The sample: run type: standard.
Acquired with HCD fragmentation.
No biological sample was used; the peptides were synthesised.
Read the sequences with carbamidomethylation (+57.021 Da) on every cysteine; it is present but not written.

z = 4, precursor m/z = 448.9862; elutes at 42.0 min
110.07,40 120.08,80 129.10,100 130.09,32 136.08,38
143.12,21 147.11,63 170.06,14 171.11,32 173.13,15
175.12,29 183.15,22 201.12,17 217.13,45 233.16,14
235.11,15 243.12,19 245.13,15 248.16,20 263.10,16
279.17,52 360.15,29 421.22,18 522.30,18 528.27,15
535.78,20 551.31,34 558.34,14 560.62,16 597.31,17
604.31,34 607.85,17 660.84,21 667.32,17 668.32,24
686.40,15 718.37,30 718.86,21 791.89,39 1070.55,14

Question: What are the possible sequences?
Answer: IPFDIHCMRIYVTK (0.99)

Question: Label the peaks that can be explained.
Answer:
| m/z | ion |
|---|---|
| 110.07 | H immonium |
| 120.08 | F immonium |
| 129.10 | y1-H2O |
| 130.09 | y1-NH3 |
| 136.08 | Y immonium |
| 147.11 | y1 |
| 173.13 | internal VT-CO |
| 183.15 | a2 |
| 201.12 | internal VT |
| 217.13 | internal PF-CO |
| 235.11 | internal FD-CO |
| 245.13 | internal PF |
| 248.16 | y2 |
| 263.10 | internal FD |
| 360.15 | internal PFD |
| 528.27 | y12^3 |
| 535.78 | y8^2 |
| 560.62 | y13^3 |
| 604.31 | y9^2 |
| 660.84 | y10^2 |
| 718.37 | y11^2 |
| 791.89 | y12^2 |
| 1070.55 | y8 |

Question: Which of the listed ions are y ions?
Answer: y1, y2, y8, y9, y10, y11, y12 and y13.